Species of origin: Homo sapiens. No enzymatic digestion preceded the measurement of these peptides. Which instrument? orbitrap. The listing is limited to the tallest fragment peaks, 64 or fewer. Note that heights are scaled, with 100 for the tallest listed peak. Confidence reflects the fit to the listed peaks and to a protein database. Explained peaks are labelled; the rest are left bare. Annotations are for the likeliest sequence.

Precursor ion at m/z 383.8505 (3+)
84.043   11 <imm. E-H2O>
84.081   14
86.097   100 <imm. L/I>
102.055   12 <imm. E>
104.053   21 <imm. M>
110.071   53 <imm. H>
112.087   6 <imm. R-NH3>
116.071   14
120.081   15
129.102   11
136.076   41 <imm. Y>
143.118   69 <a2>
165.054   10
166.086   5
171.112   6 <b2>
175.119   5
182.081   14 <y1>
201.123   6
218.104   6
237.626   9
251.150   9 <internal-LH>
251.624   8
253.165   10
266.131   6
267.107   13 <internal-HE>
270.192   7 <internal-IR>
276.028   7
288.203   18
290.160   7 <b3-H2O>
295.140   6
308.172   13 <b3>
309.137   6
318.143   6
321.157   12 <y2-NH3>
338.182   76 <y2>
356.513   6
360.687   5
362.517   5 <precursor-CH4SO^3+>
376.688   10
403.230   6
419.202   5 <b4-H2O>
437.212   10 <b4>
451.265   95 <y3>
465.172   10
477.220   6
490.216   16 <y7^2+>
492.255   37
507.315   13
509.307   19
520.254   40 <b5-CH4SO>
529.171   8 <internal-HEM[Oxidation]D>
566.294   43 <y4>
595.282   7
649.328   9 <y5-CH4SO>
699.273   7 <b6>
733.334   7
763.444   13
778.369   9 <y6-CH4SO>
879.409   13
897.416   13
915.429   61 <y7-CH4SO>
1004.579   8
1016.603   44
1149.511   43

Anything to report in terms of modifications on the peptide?
Yes, this peptide carries oxidation on M5.

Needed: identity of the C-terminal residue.
Tyrosine, symbol Y.

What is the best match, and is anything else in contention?
GLHEM[Oxidation]DIRY
Match probability: 0.99

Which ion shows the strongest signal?
m/z 86.097 is identified as imm. L/I, representing the immonium ion of leucine or isoleucine.

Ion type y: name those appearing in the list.
y1, y2, y3, y4 and y7.

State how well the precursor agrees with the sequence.
Calculation gives m/z 383.8501, hence an error of +1.1 ppm.

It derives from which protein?
Filamin-A (FLNA, P21333), residues 1838 to 1846.